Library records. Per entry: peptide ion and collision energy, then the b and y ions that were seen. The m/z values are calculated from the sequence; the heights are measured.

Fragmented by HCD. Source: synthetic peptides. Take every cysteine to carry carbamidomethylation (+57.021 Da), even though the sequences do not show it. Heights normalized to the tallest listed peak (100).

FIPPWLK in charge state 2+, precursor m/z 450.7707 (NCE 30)
(147.113 5) y1
(260.197 3) y2
(261.160 8) b2
(272.168 3) y4 2+
(320.694 39) y5 2+
(446.276 4) y3
(543.329 20) y4
(640.382 100) y5
(753.466 1) y6

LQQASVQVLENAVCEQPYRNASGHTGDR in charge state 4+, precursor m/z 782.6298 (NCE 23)
(175.119 11) y1
(242.150 100) b2
(370.208 34) b3
(441.246 16) b4
(448.215 3) y4
(528.278 9) b5
(535.758 2) y10 2+
(583.257 8) y15 3+
(616.280 15) y16 3+
(617.290 2) y11 2+
(627.346 15) b6
(639.959 5) y17 3+
(642.295 3) y6
(665.816 32) y12 2+
(677.973 11) y18 3+
(720.987 8) y19 3+
(729.327 9) y7
(729.845 15) y13 2+
(755.405 24) b7
(758.682 23) y20 3+
(791.705 12) y21 3+
(794.367 17) y14 2+
(834.391 26) y22 3+
(854.473 30) b8
(867.414 9) y23 3+
(874.382 97) y15 2+
(896.425 19) y24 3+
(914.407 8) y9
(920.104 20) y25 3+
(923.916 81) y16 2+
(959.435 37) y17 2+
(962.790 52) y26 3+
(967.557 6) b9
(1016.456 78) y18 2+
(1080.977 76) y19 2+
(1096.600 2) b10
(1137.519 74) y20 2+
(1187.054 28) y21 2+
(1251.083 13) y22 2+
(1281.680 4) b12
(1300.617 5) y23 2+
(1344.133 3) y24 2+

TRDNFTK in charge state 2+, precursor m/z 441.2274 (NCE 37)
(147.113 100) y1
(248.160 14) y2
(255.140 3) y4 2+
(258.156 4) b2
(373.183 14) b3
(487.226 89) b4
(509.272 4) y4
(634.294 31) b5
(735.342 4) b6